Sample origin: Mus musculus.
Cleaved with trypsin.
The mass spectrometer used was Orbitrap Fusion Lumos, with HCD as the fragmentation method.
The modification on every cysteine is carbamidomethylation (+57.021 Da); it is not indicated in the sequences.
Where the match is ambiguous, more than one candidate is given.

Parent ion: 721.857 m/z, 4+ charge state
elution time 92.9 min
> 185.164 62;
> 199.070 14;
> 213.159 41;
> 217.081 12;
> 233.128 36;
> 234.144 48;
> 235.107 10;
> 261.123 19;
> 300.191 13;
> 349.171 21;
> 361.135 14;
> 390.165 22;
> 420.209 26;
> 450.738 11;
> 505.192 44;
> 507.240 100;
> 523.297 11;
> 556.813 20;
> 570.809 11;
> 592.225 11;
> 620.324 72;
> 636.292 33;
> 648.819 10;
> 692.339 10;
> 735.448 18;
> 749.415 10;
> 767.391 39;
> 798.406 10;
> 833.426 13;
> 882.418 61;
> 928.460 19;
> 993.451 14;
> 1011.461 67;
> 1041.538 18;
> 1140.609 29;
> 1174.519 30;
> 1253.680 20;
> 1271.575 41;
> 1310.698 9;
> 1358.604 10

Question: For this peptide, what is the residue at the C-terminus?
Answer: It is lysine (K).

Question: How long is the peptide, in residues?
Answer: A total of 26 residues.

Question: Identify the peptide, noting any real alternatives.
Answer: VLSPLRS[+79.9663]PPLLGSESPYEDFLSADSK
How sure: high

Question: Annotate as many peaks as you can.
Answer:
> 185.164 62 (a2);
> 199.070 14 (SE-H2O internal);
> 213.159 41 (b2);
> 217.081 12 (SE internal);
> 233.128 36 (PY-CO internal);
> 234.144 48 (y2);
> 235.107 10 (?);
> 261.123 19 (PY internal);
> 300.191 13 (b3);
> 349.171 21 (y3);
> 361.135 14 (GSES internal);
> 390.165 22 (PYE internal);
> 420.209 26 (y4);
> 450.738 11 (?);
> 505.192 44 (PYED internal);
> 507.240 100 (y5);
> 523.297 11 (?);
> 556.813 20 (?);
> 570.809 11 (b10^2);
> 592.225 11 (?);
> 620.324 72 (y6);
> 636.292 33 (y11^2);
> 648.819 10 (?);
> 692.339 10 (?);
> 735.448 18 (b7-H3PO4);
> 749.415 10 (?);
> 767.391 39 (y7);
> 798.406 10 (b15-H2O^2);
> 833.426 13 (b7);
> 882.418 61 (y8);
> 928.460 19 (b17-H2O^2);
> 993.451 14 (y9-H2O);
> 1011.461 67 (y9);
> 1041.538 18 (?);
> 1140.609 29 (b10);
> 1174.519 30 (y10);
> 1253.680 20 (?);
> 1271.575 41 (y11);
> 1310.698 9 (?);
> 1358.604 10 (y12)